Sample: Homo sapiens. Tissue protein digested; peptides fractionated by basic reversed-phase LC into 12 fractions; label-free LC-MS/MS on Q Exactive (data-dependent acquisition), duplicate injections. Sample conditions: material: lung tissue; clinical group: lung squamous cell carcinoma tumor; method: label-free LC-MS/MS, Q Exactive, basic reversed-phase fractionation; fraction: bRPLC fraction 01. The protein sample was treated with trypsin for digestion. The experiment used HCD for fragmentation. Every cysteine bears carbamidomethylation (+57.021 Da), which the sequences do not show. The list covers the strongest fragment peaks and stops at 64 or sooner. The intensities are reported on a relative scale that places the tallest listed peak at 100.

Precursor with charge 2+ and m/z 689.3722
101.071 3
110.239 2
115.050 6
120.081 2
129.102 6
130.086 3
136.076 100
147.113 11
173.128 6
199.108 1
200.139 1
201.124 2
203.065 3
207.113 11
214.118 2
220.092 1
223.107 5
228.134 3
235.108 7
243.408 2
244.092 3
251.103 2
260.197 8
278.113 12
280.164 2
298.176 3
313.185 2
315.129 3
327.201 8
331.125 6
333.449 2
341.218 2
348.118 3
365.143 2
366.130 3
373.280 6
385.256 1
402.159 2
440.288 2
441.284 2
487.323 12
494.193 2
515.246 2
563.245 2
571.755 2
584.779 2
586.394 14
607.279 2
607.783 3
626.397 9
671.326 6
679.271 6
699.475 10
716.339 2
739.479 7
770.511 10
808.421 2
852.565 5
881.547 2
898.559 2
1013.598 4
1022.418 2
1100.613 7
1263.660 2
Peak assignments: 147.113 y1 +K | 260.197 y2 +L | 373.280 y3 +L | 487.323 y4 +N | 586.394 y5 +V | 699.475 y6 +I | 770.511 y7 +A | 1013.598 y9 +DQ | 115.050 b1 +[Carbamyl]-A | 278.113 b2 +Y | 365.143 b3 +S | 679.271 b6 +DQA | 129.102 y1-H2O | 130.086 y1-NH3 | 881.547 y8-NH3 | 200.139 int(NL-CO) | 203.065 int(SD) | 214.118 int(VN) | 223.107 int(YS-CO) | 228.134 int(NL) | 244.092 int(DQ) | 251.103 int(YS) | 313.185 int(QAI) | 315.129 int(DQA) | 327.201 int(IVN) | 331.125 int(SDQ) | 341.218 int(NLL) | 348.118 int(YSD-H2O) | 366.130 int(YSD) | 402.159 int(SDQA) | 440.288 int(IVNL) | 101.071 imm(Q) | 136.076 imm(Y)
Leading candidate: [Carbamyl]-AYSDQAIVNLLK (firm)
Modifications: carbamylation on the N-terminus
Chemical formula: C61H100N16O20
Bond coverage: 10 of 11
Taxon: Homo sapiens
Stretches of unproven order: D4-Q5